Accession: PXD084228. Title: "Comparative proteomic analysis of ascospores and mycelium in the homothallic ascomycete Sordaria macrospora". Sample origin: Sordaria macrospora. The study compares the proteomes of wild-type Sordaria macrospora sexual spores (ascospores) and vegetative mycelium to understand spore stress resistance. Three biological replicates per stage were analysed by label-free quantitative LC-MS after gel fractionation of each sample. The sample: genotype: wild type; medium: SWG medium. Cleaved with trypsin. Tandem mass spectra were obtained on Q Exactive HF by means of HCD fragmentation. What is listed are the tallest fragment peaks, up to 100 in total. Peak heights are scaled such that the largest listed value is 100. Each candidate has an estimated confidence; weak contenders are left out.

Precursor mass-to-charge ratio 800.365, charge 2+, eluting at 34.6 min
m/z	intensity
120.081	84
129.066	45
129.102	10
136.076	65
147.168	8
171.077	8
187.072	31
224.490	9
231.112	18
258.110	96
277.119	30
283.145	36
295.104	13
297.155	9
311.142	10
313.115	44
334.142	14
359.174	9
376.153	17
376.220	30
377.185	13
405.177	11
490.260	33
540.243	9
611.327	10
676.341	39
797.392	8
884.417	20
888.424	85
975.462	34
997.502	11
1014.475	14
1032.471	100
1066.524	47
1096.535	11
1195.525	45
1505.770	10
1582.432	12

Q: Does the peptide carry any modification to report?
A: No, none to report.

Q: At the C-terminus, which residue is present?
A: K (lysine).

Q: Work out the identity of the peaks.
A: 120.081 imm F | 129.066 b2 | 129.102 y1-H2O | 136.076 imm Y | 187.072 int. GE | 258.110 b3 | 277.119 int. EF | 283.145 int. FY-CO | 311.142 int. FY | 334.142 int. GEF | 376.220 y3 | 377.185 a4 | 405.177 b4 | 490.260 y4 | 676.341 y5 | 888.424 y7 | 975.462 y8 | 1014.475 y9-H2O | 1032.471 y9 | 1195.525 y10

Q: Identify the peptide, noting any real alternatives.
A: AGEFYGSPDWNTQK, confident, 99%

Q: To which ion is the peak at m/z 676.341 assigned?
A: mz=676.341; ion=y5; description=the last 5 residues (WNTQK), charge 1+

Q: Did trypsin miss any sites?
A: Missed sites: 0.

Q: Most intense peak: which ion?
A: m/z 1032.471 is assigned as y9, that is, the last 9 residues (GSPDWNTQK), charge 1+.

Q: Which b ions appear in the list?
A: b2, b3 and b4.